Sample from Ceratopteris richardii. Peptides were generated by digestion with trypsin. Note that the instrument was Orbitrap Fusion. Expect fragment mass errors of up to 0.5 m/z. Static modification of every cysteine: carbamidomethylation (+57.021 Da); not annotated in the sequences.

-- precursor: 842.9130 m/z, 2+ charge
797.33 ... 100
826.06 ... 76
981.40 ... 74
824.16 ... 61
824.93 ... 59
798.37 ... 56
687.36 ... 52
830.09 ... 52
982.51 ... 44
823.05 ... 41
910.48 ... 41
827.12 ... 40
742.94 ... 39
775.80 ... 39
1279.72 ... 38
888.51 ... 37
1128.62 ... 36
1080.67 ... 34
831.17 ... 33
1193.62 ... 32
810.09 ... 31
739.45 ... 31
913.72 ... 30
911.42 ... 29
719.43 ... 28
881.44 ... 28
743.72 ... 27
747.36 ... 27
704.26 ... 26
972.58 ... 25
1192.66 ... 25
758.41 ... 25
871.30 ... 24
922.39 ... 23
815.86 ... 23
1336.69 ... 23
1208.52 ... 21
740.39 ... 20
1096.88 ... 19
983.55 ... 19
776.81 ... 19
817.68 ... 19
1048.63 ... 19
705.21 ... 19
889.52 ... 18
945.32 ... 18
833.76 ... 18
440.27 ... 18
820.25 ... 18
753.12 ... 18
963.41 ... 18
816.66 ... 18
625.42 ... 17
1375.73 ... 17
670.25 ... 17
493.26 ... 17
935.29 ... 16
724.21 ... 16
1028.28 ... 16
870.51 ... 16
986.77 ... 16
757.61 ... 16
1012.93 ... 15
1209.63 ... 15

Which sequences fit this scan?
{"GNAYAQVALGTDDVYK": "99%"}

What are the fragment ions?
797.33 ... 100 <y(7)+>
826.06 ... 76 <n/a>
981.40 ... 74 <y(9)+>
824.16 ... 61 <n/a>
824.93 ... 59 <n/a>
798.37 ... 56 <y(7)+ 13C>
687.36 ... 52 <b(7)-NH3+>
830.09 ... 52 <n/a>
982.51 ... 44 <y(9)+ 13C>
823.05 ... 41 <n/a>
910.48 ... 41 <y(8)+>
827.12 ... 40 <n/a>
742.94 ... 39 <n/a>
775.80 ... 39 <n/a>
1279.72 ... 38 <y(12)+>
888.51 ... 37 <b(9)+>
1128.62 ... 36 <n/a>
1080.67 ... 34 <y(10)+>
831.17 ... 33 <n/a>
1193.62 ... 32 <n/a>
810.09 ... 31 <n/a>
739.45 ... 31 <n/a>
913.72 ... 30 <n/a>
911.42 ... 29 <y(8)+ 13C>
719.43 ... 28 <n/a>
881.44 ... 28 <n/a>
743.72 ... 27 <n/a>
747.36 ... 27 <n/a>
704.26 ... 26 <b(7)+>
972.58 ... 25 <n/a>
1192.66 ... 25 <n/a>
758.41 ... 25 <b(8)-NH3+>
871.30 ... 24 <n/a>
922.39 ... 23 <n/a>
815.86 ... 23 <n/a>
1336.69 ... 23 <n/a>
1208.52 ... 21 <y(11)+>
740.39 ... 20 <n/a>
1096.88 ... 19 <n/a>
983.55 ... 19 <n/a>
776.81 ... 19 <n/a>
817.68 ... 19 <n/a>
1048.63 ... 19 <n/a>
705.21 ... 19 <n/a>
889.52 ... 18 <b(9)+ 13C>
945.32 ... 18 <n/a>
833.76 ... 18 <precursor-H2O++>
440.27 ... 18 <n/a>
820.25 ... 18 <n/a>
753.12 ... 18 <n/a>
963.41 ... 18 <n/a>
816.66 ... 18 <n/a>
625.42 ... 17 <n/a>
1375.73 ... 17 <b(14)+>
670.25 ... 17 <n/a>
493.26 ... 17 <n/a>
935.29 ... 16 <n/a>
724.21 ... 16 <n/a>
1028.28 ... 16 <n/a>
870.51 ... 16 <b(9)-H2O+>
986.77 ... 16 <n/a>
757.61 ... 16 <y(14)++>
1012.93 ... 15 <n/a>
1209.63 ... 15 <y(11)+ 13C>

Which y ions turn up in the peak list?
y7, y8, y9, y10, y11, y12 and y14.

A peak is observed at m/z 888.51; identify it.
What appears at m/z 888.51 is b(9)+, namely the first 9 residues (GNAYAQVAL), charge 1+.